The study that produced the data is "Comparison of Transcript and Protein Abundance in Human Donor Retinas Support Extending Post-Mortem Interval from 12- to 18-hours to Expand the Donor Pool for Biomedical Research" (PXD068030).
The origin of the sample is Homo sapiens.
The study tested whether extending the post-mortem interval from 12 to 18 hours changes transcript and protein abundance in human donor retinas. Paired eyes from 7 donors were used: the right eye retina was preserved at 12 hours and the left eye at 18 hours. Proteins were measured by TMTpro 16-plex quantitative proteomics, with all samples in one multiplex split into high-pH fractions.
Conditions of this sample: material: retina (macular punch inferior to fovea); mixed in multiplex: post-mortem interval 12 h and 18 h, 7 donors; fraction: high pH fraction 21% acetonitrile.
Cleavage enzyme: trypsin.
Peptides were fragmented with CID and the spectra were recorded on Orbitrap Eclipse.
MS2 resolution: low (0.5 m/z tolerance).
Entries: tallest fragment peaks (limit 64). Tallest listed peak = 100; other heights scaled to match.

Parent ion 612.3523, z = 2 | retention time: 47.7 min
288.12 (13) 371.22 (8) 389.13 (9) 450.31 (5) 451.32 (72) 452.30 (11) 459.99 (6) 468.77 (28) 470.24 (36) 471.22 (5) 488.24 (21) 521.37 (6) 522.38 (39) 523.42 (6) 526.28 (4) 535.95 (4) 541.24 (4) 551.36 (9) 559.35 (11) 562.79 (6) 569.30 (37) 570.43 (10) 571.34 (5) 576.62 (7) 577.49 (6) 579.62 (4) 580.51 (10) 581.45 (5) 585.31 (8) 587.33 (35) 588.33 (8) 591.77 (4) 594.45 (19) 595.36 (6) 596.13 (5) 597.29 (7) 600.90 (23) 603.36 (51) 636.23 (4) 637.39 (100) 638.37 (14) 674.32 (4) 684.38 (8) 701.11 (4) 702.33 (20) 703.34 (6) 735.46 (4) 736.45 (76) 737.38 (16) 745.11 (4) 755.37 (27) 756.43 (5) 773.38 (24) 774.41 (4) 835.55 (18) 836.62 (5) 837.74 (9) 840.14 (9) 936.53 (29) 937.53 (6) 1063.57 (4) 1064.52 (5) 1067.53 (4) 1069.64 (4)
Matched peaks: y1 +K[+304.2071] 451.32 | y2 +A 522.38 | y3 +D 637.39 | y4 +V 736.45 | y5 +V 835.55 | y6 +T 936.53 | y6++ 468.77 | b2 +TW 288.12 | b3 +T 389.13 | b4 +V 488.24 | b5 +V 587.33 | b6 +D 702.33 | b7 +A 773.38 | b3-H2O 371.22 | b4-H2O 470.24 | b5-H2O 569.30 | b6-H2O 684.38 | b7-H2O 755.37 | a5 559.35 | a6 674.32 | prec-H2O++ 603.36 | y1 isotope 452.30 | b4-H2O isotope 471.22 | y2 isotope 523.42 | b5-H2O isotope 570.43 | b5 isotope 588.33 | y3 isotope 638.37 | b6 isotope 703.34 | y4 isotope 737.38 | b7-H2O isotope 756.43 | b7 isotope 774.41 | y5 isotope 836.62 | y6 isotope 937.53
Proposed peptide: TWTVVDAK[+304.2071] (99%)
Modified residues: a TMTpro tag on K8
Calculated monoisotopic mass: 1222.6882 Da
Error: +1.5 ppm
Backbone bonds with an ion: 6 of 7
Protein match: X-ray repair cross-complementing protein 5 (XRCC5, P13010)
Taxon: Homo sapiens
Measured neutral mass: 1222.690 Da